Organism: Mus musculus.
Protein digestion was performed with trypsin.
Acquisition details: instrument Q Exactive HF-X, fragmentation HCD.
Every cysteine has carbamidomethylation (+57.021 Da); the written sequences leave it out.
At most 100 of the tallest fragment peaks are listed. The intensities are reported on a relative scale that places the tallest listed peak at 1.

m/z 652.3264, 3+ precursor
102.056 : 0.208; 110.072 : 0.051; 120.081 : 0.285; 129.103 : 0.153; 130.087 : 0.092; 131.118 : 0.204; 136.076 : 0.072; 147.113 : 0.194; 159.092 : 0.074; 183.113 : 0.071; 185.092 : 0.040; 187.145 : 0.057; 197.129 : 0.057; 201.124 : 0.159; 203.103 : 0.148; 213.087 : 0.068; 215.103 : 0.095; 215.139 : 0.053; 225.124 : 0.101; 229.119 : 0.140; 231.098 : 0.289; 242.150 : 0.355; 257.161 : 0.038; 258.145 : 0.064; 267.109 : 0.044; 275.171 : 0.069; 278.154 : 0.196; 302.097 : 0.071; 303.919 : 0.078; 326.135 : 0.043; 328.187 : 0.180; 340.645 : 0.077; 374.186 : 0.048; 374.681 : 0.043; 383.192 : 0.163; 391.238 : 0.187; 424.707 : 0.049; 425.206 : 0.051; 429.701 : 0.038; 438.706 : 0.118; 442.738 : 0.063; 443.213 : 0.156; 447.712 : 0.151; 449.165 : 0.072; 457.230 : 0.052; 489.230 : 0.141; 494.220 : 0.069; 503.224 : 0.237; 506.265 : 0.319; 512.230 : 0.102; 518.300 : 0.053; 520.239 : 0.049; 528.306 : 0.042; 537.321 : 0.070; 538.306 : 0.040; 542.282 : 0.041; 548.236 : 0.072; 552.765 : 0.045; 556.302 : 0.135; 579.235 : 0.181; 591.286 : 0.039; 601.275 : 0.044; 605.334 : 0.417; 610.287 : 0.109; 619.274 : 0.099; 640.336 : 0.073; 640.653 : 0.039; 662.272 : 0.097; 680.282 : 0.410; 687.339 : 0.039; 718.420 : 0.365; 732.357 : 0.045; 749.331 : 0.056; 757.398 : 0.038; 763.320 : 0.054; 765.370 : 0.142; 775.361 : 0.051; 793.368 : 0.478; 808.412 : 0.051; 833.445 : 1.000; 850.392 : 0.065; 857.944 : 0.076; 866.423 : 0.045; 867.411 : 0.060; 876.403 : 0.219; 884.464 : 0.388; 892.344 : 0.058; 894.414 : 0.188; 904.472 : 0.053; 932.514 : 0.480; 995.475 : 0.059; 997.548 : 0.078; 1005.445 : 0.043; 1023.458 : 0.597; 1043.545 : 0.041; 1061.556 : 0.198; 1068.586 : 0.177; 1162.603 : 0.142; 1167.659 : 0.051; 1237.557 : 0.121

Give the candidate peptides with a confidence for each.
FRCDTLTEVDLVDLMK
Certainty: 0.99

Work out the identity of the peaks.
833.445 [y7] | 1023.458 [b8] | 932.514 [y8] | 793.368 [b6] | 605.334 [y5] | 680.282 [b5] | 718.420 [y6] | 506.265 [y4] | 231.098 [int(TE)] | 120.081 [imm. F] | 503.224 [b8-H2O^2] | 876.403 [b7-H2O] | 102.056 [imm. E] | 1061.556 [y9] | 278.154 [y2] | 147.113 [y1] | 894.414 [b7] | 391.238 [y3] | 579.235 [b4] | 328.187 [int(VDL)] | 201.124 [int(EV-CO)] | 443.213 [int(DLVD)] | 129.103 [y1-H2O] | 447.712 [b7^2] | 203.103 [int(TE-CO)] | 765.370 [a6] | 1162.603 [y10] | 229.119 [int(EV)] | 1237.557 [b10] | 438.706 [b7-H2O^2] | 512.230 [b8^2] | 619.274 [b10^2] | 662.272 [b5-H2O] | 215.103 [int(VD)] | 130.087 [y1-NH3] | 340.645 [b5^2] | 213.087 [int(TE-H2O)] | 187.145 [int(TL-CO)] | 197.129 [int(TL-H2O)] | 215.139 [int(TL)] | 457.230 [int(EVDL)] | 775.361 [b6-H2O] | 552.765 [b9-H2O^2] | 866.423 [a7] | 1005.445 [b8-H2O] | 1043.545 [y9-H2O]

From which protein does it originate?
Carbonyl reductase [NADPH] 3 (Cbr3, Q8K354), residues 158 to 173.

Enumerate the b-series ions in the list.
b4, b5, b6, b7, b8 and b10.

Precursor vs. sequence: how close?
The calculated m/z comes out at 652.3253, for an error of +1.7 ppm.